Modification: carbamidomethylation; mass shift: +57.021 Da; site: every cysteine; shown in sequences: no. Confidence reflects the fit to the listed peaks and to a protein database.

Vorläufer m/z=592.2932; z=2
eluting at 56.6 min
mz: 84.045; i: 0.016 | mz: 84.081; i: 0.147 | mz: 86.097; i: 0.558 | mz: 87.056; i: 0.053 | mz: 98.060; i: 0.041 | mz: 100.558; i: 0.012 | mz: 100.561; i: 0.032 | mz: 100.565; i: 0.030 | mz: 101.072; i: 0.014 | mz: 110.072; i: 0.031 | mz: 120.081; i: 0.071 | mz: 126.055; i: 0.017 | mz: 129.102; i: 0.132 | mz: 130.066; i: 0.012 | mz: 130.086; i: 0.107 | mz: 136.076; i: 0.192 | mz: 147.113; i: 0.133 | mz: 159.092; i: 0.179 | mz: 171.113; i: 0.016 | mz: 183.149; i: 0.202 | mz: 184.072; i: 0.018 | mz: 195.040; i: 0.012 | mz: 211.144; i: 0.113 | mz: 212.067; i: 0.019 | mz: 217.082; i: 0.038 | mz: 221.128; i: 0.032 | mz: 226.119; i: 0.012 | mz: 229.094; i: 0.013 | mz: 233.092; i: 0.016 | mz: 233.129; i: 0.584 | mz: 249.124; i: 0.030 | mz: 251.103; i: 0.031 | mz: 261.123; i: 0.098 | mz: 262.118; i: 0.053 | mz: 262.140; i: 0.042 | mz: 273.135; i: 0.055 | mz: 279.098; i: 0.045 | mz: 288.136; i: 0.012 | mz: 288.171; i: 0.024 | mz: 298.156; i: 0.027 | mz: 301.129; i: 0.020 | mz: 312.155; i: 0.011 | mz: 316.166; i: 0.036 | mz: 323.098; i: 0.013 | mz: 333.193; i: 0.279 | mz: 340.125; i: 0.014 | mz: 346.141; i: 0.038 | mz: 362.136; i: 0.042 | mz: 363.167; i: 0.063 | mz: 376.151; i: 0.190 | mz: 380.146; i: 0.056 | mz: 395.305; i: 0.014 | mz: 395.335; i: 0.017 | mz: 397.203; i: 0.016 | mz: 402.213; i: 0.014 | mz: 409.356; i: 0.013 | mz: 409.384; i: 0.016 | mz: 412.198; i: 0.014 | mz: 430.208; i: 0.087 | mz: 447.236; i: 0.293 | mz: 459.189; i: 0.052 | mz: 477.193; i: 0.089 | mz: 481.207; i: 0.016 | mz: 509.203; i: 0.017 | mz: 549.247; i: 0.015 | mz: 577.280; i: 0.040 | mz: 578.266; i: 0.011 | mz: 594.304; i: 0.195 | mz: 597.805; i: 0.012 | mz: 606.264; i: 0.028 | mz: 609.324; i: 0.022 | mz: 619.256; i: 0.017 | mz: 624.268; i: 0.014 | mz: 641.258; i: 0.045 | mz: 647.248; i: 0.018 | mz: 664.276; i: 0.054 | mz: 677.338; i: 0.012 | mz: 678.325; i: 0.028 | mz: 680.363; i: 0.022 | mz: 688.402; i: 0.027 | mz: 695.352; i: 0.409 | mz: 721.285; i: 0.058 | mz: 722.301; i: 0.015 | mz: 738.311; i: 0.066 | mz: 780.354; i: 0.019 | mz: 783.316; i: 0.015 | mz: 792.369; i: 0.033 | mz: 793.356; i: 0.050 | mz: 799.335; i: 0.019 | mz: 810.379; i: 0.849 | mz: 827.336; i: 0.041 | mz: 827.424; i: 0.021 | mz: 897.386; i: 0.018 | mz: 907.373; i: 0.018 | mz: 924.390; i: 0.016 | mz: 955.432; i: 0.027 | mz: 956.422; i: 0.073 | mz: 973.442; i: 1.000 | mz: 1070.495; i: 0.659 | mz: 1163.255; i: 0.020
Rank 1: LPYDTFNWK
Est. probability: 99%
Modifications: none; Share of listed intensity explained: 85%; Backbone bonds with an ion: 8 of 8; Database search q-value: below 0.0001
Identified fragments: K-NH3 immonium (84.08) | L/I immonium (86.10) | N immonium (87.06) | F immonium (120.08) | y1-H2O (129.10) | y1-NH3 (130.09) | Y immonium (136.08) | y1 (147.11) | W immonium (159.09) | a2 (183.15) | b2 (211.14) | int(DT) (217.08) | int(TF-CO) (221.13) | int(PY-CO) (233.13) | int(TF) (249.12) | int(YD-CO) (251.10) | int(PY) (261.12) | int(FN) (262.12) | int(NW-CO) (273.14) | int(YD) (279.10) | int(NW) (301.13) | y2-NH3 (316.17) | y2 (333.19) | int(YDT-H2O) (362.14) | int(TFN) (363.17) | int(PYD) (376.15) | int(YDT) (380.15) | y3-NH3 (430.21) | y3 (447.24) | int(TFNW) (549.25) | y4-NH3 (577.28) | y4 (594.30) | int(PYDTF) (624.27) | y5-H2O (677.34) | y5-NH3 (678.33) | y5 (695.35) | int(PYDTFN) (738.31) | y6-H2O (792.37) | y6-NH3 (793.36) | y6 (810.38) | y7-H2O (955.43) | y7-NH3 (956.42) | y7 (973.44) | y8 (1070.50)

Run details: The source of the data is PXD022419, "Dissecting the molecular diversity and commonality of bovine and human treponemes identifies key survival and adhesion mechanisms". Sample conditions: organism: Treponema phagedenis; material: cell pellet. Enzyme: trypsin. Acquisition was done on Q Exactive.